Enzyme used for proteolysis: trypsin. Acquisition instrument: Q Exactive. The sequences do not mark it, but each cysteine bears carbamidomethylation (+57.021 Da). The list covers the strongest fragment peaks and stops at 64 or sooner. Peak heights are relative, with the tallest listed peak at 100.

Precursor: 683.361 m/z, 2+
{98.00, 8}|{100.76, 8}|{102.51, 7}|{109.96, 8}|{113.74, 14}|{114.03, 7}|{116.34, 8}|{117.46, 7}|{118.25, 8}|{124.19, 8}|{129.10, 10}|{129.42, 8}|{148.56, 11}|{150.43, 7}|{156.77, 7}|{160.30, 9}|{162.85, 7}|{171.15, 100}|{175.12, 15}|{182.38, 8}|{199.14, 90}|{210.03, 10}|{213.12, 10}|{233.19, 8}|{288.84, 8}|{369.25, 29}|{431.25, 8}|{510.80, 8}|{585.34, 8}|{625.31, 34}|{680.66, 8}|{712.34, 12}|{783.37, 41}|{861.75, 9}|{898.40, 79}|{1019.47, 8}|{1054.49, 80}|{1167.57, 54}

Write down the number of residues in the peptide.
Residue count: 13.

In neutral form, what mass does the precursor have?
1364.707 Da, where the mass equals 2 times (m/z − 1.00728).

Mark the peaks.
y1 +R 175.12
y5 625.31
y6 +S 712.34
y7 +A 783.37
y8 +D 898.40
y10 +GV 1054.49
y11 +L 1167.57
b2 +VV 199.14
b4 +LG 369.25
a2 171.15

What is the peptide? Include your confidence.
VVLGVDASPHSER
Match probability: 99%

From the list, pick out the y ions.
y1, y5, y6, y7, y8, y10 and y11.

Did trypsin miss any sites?
Missed cleavages: none.

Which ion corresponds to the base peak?
Peak m/z 171.15 -> a2: the first 2 residues (VV), charge 1+, minus CO.